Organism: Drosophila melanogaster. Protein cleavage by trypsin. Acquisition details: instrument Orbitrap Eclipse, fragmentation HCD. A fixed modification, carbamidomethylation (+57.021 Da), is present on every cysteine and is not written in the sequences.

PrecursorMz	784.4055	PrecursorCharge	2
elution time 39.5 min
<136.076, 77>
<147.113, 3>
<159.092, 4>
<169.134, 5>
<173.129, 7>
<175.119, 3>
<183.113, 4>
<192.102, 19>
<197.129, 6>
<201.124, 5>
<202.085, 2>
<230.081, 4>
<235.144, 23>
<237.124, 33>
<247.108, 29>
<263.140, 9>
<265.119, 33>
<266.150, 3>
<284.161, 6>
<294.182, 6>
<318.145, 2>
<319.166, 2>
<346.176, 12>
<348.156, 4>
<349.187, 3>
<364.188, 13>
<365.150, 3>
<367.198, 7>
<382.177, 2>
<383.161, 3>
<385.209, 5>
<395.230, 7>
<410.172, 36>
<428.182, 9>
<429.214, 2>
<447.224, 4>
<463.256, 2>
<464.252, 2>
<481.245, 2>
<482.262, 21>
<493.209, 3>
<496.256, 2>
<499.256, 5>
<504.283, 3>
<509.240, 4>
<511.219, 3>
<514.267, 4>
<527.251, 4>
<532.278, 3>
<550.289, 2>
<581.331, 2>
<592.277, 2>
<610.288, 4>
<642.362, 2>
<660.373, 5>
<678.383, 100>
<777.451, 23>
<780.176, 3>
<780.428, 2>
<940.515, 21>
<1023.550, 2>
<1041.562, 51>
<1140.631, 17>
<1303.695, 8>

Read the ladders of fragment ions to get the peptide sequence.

The precursor sits at m/z 784.4055 with charge 2+, so the neutral mass is 1566.796 Da.

y ladder, read from the C-terminal end, beginning with water plus a proton (19.018):
y1 147.113: +128.095 = K
y2 294.182: +147.069 = F
y3 395.230: +101.048 = T
y4 482.262: +87.032 = S
y5 581.331: +99.069 = V
y6 678.383: +97.052 = P
y7 777.451: +99.068 = V
y8 940.515: +163.064 = Y
y9 1041.562: +101.047 = T
y10 1140.631: +99.069 = V
y11 1303.695: +163.064 = Y
Between the last y ion and the whole peptide (MH+): 264.11 = a gap consistent with T + Y

b series (read from the N-terminus; start 1.007, a proton):
b2 265.119: +264.112 = a gap consistent with T + Y
b3 428.182: +163.063 = Y
b4 527.251: +99.069 = V

Putting the steps together: <264.112>YVTYVPVSTFK. This is not a full sequence.

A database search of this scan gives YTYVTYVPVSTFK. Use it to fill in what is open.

YT weighs 264.111, for the gap of 264.112.
Total: 1566.797 Da calculated, 1566.796 Da from the precursor.

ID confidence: 99%
Explained peaks: 136.08: imm Y, 147.11: y1, 169.13: int VP-CO, 173.13: int VT-CO, 183.11: int VT-H2O, 197.13: int VP, 201.12: int VT, 235.14: int YV-CO, 237.12: a2, 247.11: b2-H2O, 263.14: int YV, 265.12: b2, 266.15: int PVS-H2O, 284.16: int PVS, 294.18: y2, 346.18: int TYV-H2O, 364.19: int TYV, 385.21: int PVST, 395.23: y3, 410.17: b3-H2O, 428.18: b3, 463.26: int VTYV, 464.25: y4-H2O, 482.26: y4, 499.26: a4, 509.24: b4-H2O, 527.25: b4, 532.28: int PVSTF, 581.33: y5, 610.29: b5-H2O, 660.37: y6-H2O, 678.38: y6, 777.45: y7, 940.52: y8, 1023.55: y9-H2O, 1041.56: y9, 1140.63: y10, 1303.70: y11